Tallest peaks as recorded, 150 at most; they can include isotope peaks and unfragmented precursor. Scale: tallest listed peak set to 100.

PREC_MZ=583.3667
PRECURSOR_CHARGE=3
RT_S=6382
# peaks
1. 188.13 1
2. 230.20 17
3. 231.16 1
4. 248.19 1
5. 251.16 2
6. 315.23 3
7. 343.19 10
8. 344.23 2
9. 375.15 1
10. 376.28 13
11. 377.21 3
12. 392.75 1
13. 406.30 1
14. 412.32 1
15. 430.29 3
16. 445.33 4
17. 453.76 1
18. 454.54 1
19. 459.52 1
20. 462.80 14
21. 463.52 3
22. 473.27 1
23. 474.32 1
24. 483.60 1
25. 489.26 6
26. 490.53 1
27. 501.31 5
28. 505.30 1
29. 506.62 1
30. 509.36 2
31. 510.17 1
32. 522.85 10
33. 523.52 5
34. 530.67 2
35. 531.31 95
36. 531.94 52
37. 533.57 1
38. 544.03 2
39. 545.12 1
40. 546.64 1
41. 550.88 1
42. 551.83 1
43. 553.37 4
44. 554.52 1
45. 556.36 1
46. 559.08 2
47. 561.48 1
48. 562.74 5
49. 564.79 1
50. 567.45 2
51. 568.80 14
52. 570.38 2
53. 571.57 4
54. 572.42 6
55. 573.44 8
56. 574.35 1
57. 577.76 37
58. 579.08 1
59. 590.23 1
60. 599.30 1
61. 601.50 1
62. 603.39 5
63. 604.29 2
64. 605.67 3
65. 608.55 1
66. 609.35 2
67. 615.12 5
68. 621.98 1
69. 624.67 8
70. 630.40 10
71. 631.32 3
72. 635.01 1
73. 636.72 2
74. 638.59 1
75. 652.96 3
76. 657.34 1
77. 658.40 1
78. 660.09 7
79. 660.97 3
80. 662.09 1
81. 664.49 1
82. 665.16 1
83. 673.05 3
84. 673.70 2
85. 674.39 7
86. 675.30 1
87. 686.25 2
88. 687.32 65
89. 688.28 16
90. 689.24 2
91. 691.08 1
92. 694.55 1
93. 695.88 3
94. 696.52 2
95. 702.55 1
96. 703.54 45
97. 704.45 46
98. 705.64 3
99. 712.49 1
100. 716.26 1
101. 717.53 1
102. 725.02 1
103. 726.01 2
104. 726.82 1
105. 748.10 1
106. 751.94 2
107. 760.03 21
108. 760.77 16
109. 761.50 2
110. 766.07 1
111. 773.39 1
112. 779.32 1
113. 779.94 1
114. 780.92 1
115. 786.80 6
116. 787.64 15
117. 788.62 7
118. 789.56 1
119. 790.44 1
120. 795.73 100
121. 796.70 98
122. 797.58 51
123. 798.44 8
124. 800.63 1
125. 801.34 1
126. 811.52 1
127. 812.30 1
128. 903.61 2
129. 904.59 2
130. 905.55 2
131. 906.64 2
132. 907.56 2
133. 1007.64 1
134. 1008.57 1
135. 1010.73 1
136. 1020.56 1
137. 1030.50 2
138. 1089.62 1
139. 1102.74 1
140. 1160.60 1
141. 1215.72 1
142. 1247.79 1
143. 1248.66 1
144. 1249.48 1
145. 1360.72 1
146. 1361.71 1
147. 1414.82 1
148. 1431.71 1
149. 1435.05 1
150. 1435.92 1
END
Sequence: (tmt)-LSAADK(tmt)TNIK(tmt) (0.99)
PTMs: a TMT 6/10/11-plex tag on the N-terminus, a TMT 6/10/11-plex tag on K6 and a TMT 6/10/11-plex tag on K10 | Theoretical neutral mass: 1747.0812 Da | Intensity explained: 38% | Bond coverage: 9 of 9 | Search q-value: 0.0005 | Peptide ends: one end was not made by the enzyme | Residues the ladder does not order: none
Annotated peaks:
315.23	a1
343.19	b1
376.28	y1
377.21	y1 iso1
430.29	b2
489.26	y2
501.31	b3
531.31	y5²⁺
572.42	b4
573.44	b7²⁺
577.76	p-H2O³⁺
603.39	y3
604.29	y3 iso1
624.67	y7²⁺
630.40	b8²⁺
660.09	y8²⁺
687.32	b5 or b9²⁺
703.54	y9²⁺
704.45	y4
705.64	y4 iso1

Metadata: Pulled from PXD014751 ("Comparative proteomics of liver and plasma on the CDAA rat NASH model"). Organism: Rattus norvegicus. Conditions of this sample: strain: Han Wistar (RjHan:WI); time: 12 weeks on diet; diet: CDAA and CSAA animals mixed in one TMT plex. Protease for the digest: trypsin. Setup: Orbitrap Fusion Lumos, CID. Fragment tolerance: 0.5 m/z.